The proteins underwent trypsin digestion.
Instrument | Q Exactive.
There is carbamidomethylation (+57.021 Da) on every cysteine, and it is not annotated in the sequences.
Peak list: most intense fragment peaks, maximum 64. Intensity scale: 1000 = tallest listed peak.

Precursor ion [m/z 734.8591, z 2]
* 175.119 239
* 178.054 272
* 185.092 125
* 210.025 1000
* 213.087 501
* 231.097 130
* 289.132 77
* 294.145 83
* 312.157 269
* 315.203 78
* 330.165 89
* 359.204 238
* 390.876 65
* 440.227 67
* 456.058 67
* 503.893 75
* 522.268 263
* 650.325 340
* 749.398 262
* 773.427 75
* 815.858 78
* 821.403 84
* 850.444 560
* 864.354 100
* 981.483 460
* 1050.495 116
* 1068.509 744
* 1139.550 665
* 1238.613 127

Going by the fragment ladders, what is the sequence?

Precursor neutral mass is 1467.704 Da (m/z 734.8591, charge state 2+).

y series, reading in from the C-terminus, initial value water plus a proton (19.018):
y1 175.119: +156.101 = R
y3 359.204: +184.085 = a gap that fits P + S (order open)
y4 522.268: +163.064 = Y
y5 650.325: +128.057 = Q
y6 749.398: +99.073 = V
y7 850.444: +101.046 = T
y8 981.483: +131.039 = M
y9 1068.509: +87.026 = S
y10 1139.550: +71.041 = A
y11 1238.613: +99.063 = V
Last y -> MH+ (whole peptide): 230.10 = a gap that fits E + T, or M + V (order open)

b series, N-terminal end first, starting from the mass of a proton (1.007):
b2 231.097: +230.090 = a gap that fits E + T, or M + V (order open)
b3 330.165: +99.068 = V

Sequence with mass gaps: [230.090 Da]VASMTVQY[184.085 Da]R.

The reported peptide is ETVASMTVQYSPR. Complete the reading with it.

The gap of 230.090 is ET, calculated 230.090.
The gap of 184.085 is SP, calculated 184.085.
Whole peptide: calculated 1467.703 Da, measured 1467.704.

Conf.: 99%
Assigned peaks: y1 (175.119), int SP (185.092), b2-H2O (213.087), b2 (231.097), b3-H2O (312.157), b3 (330.165), y3 (359.204), y4 (522.268), y5 (650.325), y6 (749.398), y7 (850.444), y8 (981.483), y9-H2O (1050.495), y9 (1068.509), y10 (1139.550), y11 (1238.613)